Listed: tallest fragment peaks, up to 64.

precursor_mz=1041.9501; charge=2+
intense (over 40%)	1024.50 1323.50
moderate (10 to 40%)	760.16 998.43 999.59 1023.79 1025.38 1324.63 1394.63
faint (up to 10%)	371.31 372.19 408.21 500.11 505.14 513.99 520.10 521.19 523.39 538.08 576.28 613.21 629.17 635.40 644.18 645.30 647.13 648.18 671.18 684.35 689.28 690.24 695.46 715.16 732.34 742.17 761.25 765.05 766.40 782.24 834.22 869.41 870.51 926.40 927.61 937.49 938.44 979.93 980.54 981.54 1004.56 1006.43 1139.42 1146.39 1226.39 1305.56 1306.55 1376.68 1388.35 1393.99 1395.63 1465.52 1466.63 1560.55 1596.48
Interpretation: IDEEMAAPSSDGNAGDDNLR(+6)
Match confidence: 99%
Lower-ranked matches: none found
Modified residues: a heavy SILAC label on R20; Molecular formula: C75[13C]6H129N25O37S; Theoretical neutral mass: 2081.8903 Da; Precursor error: -2.2 ppm; Share of listed intensity explained: 50%; Cleavages seen: 8 of 19; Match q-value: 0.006; From protein: Vacuolar lysine transporter YPQ1 (YPQ1, Q12010); Protein positions: 138-157; Protein's organism: Saccharomyces cerevisiae; Stretches of unproven order: I1-M5, P8-S9, S10-D11, G12-N13, G15-D16, D17-R20
Ion assignments: 523.39 is y4, 671.18 is b6-H2O, 689.28 is b6, 690.24 is b6 M+1, 695.46 is y6, 742.17 is b7-H2O, 760.16 is b7, 761.25 is b7 M+1, 766.40 is y7, 937.49 is y9, 938.44 is y9 M+1, 1139.42 is y11, 1146.39 is b11, 1305.56 is y13-H2O, 1306.55 is y13-NH3, 1323.50 is y13, 1324.63 is y13 M+1, 1394.63 is y14, 1395.63 is y14 M+1, 1465.52 is y15, 1466.63 is y15 M+1

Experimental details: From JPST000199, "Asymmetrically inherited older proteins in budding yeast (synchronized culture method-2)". Organism of origin: Saccharomyces cerevisiae. Sample conditions: run type: fraction series; material: mother cells; time: one synchronized cell cycle from virgin G1 cells; fraction: 1. Protein cleavage by trypsin. Mass spectrometer used: LTQ Orbitrap. Low-resolution MS/MS; allow 0.5 m/z on fragment masses.